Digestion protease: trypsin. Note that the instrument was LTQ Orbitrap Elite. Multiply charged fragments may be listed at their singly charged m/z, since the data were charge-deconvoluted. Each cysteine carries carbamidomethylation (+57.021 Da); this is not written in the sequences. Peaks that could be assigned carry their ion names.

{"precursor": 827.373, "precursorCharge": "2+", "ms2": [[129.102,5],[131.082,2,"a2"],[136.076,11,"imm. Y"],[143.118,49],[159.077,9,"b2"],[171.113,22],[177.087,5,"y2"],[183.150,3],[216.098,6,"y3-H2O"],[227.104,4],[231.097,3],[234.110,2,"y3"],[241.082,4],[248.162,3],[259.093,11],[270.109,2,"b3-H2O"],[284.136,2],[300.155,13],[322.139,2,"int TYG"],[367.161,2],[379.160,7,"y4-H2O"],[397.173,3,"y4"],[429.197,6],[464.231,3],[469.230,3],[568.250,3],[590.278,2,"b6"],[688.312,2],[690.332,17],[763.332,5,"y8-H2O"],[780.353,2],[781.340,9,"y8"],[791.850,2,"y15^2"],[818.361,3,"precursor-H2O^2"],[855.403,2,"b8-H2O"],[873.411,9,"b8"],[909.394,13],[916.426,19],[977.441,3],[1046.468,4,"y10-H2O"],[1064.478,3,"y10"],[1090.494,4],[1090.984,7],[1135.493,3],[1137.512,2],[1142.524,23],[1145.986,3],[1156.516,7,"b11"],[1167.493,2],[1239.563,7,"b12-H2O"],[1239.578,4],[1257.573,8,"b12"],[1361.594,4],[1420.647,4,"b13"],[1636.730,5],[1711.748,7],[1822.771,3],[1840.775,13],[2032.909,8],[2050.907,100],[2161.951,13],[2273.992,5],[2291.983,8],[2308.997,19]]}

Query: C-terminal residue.
The residue is glycine (G).

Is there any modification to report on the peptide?
No modifications to list.

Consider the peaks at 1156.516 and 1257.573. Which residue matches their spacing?
A difference of 101.057 is observed; it matches threonine (T), residue mass 101.048.

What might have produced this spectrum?
ASESSKPWPDATYGTG
Match confidence: near certain
Close rivals: none close

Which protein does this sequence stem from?
Thyroid hormone receptor-associated protein 3 (THRAP3, Q9Y2W1), residues 216 to 231.

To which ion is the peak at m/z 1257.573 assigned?
The peak at m/z 1257.573 is b12: the first 12 residues (ASESSKPWPDAT), charge 1+.